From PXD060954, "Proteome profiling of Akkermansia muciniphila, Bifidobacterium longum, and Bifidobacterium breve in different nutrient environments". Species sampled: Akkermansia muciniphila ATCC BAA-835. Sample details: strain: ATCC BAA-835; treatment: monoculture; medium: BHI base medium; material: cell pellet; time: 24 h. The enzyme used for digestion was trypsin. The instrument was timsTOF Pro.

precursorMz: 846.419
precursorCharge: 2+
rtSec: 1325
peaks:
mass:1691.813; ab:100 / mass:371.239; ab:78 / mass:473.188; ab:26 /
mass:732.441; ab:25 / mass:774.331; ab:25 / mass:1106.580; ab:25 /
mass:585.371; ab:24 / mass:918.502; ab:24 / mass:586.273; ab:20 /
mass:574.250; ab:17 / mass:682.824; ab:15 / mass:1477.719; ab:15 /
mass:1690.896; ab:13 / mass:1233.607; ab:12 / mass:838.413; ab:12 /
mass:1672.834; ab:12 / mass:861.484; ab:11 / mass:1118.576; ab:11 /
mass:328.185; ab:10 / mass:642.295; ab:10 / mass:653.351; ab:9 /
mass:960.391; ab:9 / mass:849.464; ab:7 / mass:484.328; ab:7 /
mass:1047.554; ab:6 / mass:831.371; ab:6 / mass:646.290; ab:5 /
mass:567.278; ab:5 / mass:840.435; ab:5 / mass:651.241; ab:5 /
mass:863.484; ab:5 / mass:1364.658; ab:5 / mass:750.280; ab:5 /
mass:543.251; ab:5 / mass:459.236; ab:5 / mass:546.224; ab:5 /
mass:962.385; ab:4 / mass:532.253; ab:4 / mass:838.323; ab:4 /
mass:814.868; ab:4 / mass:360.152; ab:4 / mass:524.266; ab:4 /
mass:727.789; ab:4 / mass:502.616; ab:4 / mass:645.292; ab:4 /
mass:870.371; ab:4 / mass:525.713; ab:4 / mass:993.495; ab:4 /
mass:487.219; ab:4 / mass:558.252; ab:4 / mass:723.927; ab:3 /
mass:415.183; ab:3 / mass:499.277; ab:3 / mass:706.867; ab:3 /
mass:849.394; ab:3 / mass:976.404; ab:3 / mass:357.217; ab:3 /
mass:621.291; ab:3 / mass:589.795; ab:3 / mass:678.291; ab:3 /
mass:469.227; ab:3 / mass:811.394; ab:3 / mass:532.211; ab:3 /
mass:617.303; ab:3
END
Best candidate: VDIMDAEGEFTIPVR
Probability correct: 0.99
Calculated mass: 1690.8236 Da
Share of listed intensity explained: 46%
Bond coverage: 11 of 14
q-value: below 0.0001
Organism: Akkermansia muciniphila
Precursor neutral mass: 1690.823 Da
Fragment assignments: {"y3+": 371.24, "y6+": 732.44, "b7+": 774.33, "y5+": 585.37, "y8+": 918.50, "b5+": 574.25, "y12++": 682.82, "y13+": 1477.72, "y11+": 1233.61, "y7+": 861.48, "y10+": 1118.58, "b3+": 328.19, "b9+": 960.39, "y4+": 484.33, "y9+": 1047.55, "b8+": 831.37, "y12+": 1364.66, "b4+": 459.24, "b6+": 645.29, "y11++": 617.30}